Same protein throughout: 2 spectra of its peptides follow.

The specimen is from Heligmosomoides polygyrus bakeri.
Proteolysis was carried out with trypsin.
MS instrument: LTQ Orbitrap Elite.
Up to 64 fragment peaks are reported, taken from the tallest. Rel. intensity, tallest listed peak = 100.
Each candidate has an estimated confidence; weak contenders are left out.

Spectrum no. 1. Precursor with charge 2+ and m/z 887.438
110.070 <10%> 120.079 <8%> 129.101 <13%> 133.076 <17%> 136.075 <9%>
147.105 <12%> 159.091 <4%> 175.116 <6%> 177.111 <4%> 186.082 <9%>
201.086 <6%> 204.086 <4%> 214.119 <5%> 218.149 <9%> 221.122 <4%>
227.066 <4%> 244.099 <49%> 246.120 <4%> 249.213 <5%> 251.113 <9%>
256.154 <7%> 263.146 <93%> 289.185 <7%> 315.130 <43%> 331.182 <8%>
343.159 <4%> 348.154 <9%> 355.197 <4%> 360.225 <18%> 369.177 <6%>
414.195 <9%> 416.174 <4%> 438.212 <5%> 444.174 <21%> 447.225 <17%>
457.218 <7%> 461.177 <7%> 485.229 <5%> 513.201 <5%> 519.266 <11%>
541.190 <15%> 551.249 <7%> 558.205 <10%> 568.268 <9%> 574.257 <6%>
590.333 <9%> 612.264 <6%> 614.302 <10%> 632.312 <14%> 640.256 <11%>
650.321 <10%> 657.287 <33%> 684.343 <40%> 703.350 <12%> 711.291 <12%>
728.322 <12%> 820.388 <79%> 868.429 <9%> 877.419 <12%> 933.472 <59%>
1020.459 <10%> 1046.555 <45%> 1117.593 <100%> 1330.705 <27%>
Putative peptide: DQAENVALIN(+0.98)DMVAAAK, good, 95%
Explained peaks:
y11	1117.593
y8	820.388
y9	933.472
y10	1046.555
b3	315.130
b6	657.287
y13	1330.705
b4	444.174
y4	360.225
b5-NH3	541.190
y1-H2O	129.101
b7	728.322
b7-NH3	711.291
b6-NH3	640.256
y6	590.333
int(AENV)	414.195
y2	218.149
y3	289.185
int(AE)	201.086
int(NV)	214.119
int(ENV)	343.159
b2-NH3	227.066
a4	416.174

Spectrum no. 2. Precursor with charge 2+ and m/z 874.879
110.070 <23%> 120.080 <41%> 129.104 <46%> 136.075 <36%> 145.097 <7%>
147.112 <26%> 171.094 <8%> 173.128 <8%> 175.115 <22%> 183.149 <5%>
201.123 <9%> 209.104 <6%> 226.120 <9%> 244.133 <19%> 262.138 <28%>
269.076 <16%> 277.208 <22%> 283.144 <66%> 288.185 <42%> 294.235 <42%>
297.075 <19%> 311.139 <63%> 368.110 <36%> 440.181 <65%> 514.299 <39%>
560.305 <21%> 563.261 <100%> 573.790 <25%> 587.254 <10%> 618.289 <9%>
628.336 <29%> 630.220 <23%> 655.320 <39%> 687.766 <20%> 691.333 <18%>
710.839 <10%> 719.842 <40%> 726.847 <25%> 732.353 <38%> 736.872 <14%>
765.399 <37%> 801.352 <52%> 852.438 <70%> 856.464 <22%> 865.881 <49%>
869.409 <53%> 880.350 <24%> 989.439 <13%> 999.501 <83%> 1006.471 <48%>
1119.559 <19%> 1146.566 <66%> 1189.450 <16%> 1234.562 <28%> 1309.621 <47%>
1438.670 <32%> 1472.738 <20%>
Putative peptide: FC(+45.99)AFDIHHGDGQLDK, firm, 99%
Explained peaks:
y8	869.409
y14 2+	801.352
precursor-H2O 2+	865.881
y9	1006.471
y1-H2O	129.104
imm F	120.080
y7	732.353
b3	368.110
y2	262.138
y11	1234.562
y1	147.112
y13 2+	726.847
b7	880.350
imm H	110.070
y5	560.305
b12 2+	687.766
y2-H2O	244.133
y10	1119.559
b2	297.075
y12 2+	691.333
a2	269.076
b10	1189.450
y9-NH3	989.439

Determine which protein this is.
Lysozyme-1 (lys-1, G3C8W1).

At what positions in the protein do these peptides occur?
FCAFDIHHGDGQLDK (54-68), DQAENVALINDMVAAAK (132-148).

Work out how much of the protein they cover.
covered=32; length=233 residues; coverage=14%